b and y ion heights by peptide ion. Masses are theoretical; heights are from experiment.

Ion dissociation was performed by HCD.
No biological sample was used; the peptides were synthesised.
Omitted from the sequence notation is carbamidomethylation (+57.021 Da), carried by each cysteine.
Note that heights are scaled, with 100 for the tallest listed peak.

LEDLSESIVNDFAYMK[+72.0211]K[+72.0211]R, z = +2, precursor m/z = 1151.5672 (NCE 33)
175.119	42	y1+
243.134	32	b2+
358.161	93	b3+
375.235	22	y2+
471.245	10	b4+
558.277	10	b5+
575.351	24	y3+
706.392	44	y4+
774.352	11	b7+
869.455	40	y5+
940.492	35	y6+
1087.560	63	y7+
1202.587	34	y8+
1316.630	99	y9+
1415.699	100	y10+
1528.783	30	y11+
1615.815	42	y12+
1744.857	14	y13+
1831.890	15	y14+

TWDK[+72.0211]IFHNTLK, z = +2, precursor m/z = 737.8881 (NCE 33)
147.113	76	y1+
260.197	21	y2+
288.134	59	b2+
361.245	16	y3+
403.161	19	b3+
432.219	14	b6++
475.287	34	y4+
612.346	36	y5+
759.415	61	y6+
872.499	18	y7+
1072.615	15	y8+
1187.642	100	y9+

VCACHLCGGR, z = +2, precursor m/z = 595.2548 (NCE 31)
175.119	100	y1+
232.140	20	y2+
260.106	75	b2+
289.162	54	y3+
331.143	40	b3+
350.171	59	y6++
430.187	20	y7++
449.193	70	y4+
465.705	55	y8++
491.174	19	b4+
545.721	35	y9++
562.277	95	y5+
699.336	100	y6+
741.317	15	b6+
859.366	93	y7+
901.348	9	b7+
930.403	54	y8+

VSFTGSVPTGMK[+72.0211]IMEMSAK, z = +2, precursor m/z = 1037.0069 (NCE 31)
147.113	8	y1+
218.150	6	y2+
305.182	4	y3+
435.224	10	b4+
436.222	9	y4+
492.245	3	b5+
565.265	11	y5+
579.277	5	b6+
678.346	10	b7+
689.358	2	b13++
696.305	5	y6+
698.338	14	y12++
747.872	12	y13++
791.388	6	y14++
809.390	4	y7+
870.422	2	y16++
987.473	2	y18++
1009.506	10	y8+
1140.546	1	y9+
1197.568	10	y10+
1298.615	5	y11+
1395.668	100	y12+
1494.736	5	y13+
1581.769	2	y14+

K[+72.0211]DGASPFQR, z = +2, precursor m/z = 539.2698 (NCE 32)
175.119	67	y1+
303.178	15	y2+
316.150	60	b2+
317.669	2	y5++
353.188	2	y6++
373.172	75	b3+
444.209	10	b4+
450.246	5	y3+
452.214	18	b8++
531.241	100	b5+
547.299	51	y4+
628.294	5	b6+
634.331	59	y5+
705.368	14	y6+
762.389	99	y7+
877.416	58	y8+

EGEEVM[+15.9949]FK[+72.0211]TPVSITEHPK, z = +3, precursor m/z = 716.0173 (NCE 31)
147.113	35	y1+
244.166	100	y2+
255.637	2	y4++
316.114	8	b3+
381.224	9	y3+
445.157	4	b4+
504.280	12	y9++
510.267	2	y4+
544.225	9	b5+
554.803	2	y10++
570.250	7	b9++
611.315	11	y5+
668.310	4	b11++
691.260	8	b6+
724.399	11	y6+
801.913	3	y13++
811.431	49	y7+
910.499	9	y8+
1007.552	57	y9+
1108.600	22	y10+
1139.493	4	b9+
1335.614	1	b11+

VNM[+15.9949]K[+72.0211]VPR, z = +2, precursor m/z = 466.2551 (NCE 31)
175.119	47	y1+
214.119	28	b2+
272.172	100	y2+
281.139	1	b4++
286.182	1	y4++
359.699	23	y5++
361.154	17	b3+
371.240	44	y3+
416.721	40	y6++
561.270	10	b4+
571.356	53	y4+
718.392	42	y5+
832.435	25	y6+

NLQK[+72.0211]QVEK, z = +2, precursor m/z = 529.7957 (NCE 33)
147.113	29	y1+
228.134	40	b2+
276.155	23	y2+
356.193	11	b3+
375.224	16	y3+
416.232	7	y6++
472.774	7	y7++
503.282	22	y4+
556.309	10	b4+
703.398	71	y5+
783.436	2	b6+
831.457	100	y6+
944.541	7	y7+